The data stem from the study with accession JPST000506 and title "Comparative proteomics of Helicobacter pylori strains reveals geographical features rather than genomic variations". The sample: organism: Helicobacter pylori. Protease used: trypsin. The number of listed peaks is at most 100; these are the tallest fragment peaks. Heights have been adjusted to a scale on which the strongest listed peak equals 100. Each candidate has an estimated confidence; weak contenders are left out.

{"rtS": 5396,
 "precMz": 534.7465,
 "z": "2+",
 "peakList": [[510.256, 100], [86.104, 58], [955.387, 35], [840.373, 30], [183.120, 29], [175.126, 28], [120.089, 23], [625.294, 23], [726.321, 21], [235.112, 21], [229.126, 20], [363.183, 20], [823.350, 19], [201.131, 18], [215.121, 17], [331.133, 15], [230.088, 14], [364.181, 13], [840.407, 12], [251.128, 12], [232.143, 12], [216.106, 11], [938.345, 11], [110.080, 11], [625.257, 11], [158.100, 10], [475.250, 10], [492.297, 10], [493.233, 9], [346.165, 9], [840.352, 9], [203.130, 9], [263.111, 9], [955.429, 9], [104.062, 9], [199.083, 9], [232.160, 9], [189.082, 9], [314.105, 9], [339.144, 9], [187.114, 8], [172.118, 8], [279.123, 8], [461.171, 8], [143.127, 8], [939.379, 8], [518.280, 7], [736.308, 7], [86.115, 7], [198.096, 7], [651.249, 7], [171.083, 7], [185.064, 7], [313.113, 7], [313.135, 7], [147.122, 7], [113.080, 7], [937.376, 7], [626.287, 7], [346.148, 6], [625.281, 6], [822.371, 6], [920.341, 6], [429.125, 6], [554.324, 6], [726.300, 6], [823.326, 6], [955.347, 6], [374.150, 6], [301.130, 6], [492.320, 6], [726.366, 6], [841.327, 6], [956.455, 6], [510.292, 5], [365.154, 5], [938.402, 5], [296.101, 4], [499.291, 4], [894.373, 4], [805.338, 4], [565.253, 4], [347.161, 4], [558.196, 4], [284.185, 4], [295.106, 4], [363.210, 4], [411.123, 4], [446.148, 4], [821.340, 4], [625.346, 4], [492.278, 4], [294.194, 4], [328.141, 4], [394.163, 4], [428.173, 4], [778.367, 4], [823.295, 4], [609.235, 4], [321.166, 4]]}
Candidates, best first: {"LDNTDFMGR": "almost certain"}
Elemental formula: C44H69N13O16S; Theoretical neutral mass: 1067.4706 Da; Cleavages seen: 8 of 8; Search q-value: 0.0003; Neutral mass: 1067.478 Da
Fragment assignments:
y4	510.26
y8	955.39
y7	840.37
y6	726.32
y3	363.18
y7-NH3	823.35
y2	232.14
y4-NH3	493.23
y8-H2O	937.38
y5	625.28
y7-H2O	822.37
b8	894.37